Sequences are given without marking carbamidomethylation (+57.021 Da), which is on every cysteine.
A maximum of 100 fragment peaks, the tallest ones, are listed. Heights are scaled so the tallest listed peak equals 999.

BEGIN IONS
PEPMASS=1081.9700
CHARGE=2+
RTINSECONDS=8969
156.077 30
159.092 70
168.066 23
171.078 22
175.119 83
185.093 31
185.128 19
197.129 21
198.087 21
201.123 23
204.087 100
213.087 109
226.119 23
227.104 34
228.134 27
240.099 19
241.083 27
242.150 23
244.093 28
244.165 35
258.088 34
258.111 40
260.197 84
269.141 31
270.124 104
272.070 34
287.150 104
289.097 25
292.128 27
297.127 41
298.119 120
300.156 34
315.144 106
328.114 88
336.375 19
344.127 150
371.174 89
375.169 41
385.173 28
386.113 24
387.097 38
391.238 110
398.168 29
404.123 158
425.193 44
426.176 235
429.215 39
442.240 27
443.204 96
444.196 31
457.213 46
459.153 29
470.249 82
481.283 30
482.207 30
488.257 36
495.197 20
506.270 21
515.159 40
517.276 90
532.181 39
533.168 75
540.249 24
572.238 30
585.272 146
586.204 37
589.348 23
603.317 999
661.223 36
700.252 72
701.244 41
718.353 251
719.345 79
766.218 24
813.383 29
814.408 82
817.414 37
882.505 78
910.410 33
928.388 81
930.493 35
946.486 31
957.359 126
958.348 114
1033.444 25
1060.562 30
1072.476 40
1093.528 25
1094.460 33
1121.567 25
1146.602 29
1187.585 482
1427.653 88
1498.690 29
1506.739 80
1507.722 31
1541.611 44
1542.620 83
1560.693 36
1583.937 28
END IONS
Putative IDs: {"QWQCDQEPCLVDPDMIK isolated at M+1": 0.90}
PTMs: only the fixed ones | Share of listed intensity explained: 67% | Bonds covered: 10 of 16 | Protein: Tubulointerstitial nephritis antigen-like (TINAGL1, Q9GZM7) | Position in protein: 132-148 | Taxon: Homo sapiens | Neutral mass: 2161.925 Da (M+1 peak) | Order not shown by the fragments: Q1-W2, C4-E7, P8-C9, I16-K17
Explained peaks: Imm-W at 159.09; int DP-CO at 185.09; int DP at 213.09; int EP at 227.10; int QE-H2O at 240.10; int DQ at 244.09; int QE at 258.11; y2 at 260.20; a2 at 287.15; int QC at 289.10; b2-NH3 at 298.12; b2 at 315.14; int DPD at 328.11; int PDM at 344.13; int PCL at 371.17; y3 at 391.24; int QCD at 404.12; b3-H2O at 425.19; b3-NH3 at 426.18; b3 at 443.20; int PDMI at 457.21; int DPDM at 459.15; y4-H2O at 488.26; y4 at 506.27; int QCDQ at 532.18; int CDQE at 533.17; int PCLVD at 585.27; b4-NH3 at 586.20; y5 at 603.32; b5-H2O at 700.25; b5-NH3 at 701.24; y6 at 718.35; y7 at 817.41; y8 at 930.49; b7-H2O at 957.36; b7-NH3 at 958.35; precursor-H2O^2+ at 1072.48; y10 at 1187.59; y12-NH3 at 1427.65; b12-H2O at 1541.61; b12-NH3 at 1542.62

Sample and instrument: Taxon: Homo sapiens. Conditions of this sample: material: colon mucosa biopsy (sigmoid); clinical group: ulcerative colitis (non-inflamed tissue); method: nanoLC C18, Q Exactive Plus, positive DDA, label-free. Proteins were cut into peptides with trypsin. Precursor fragmentation: HCD.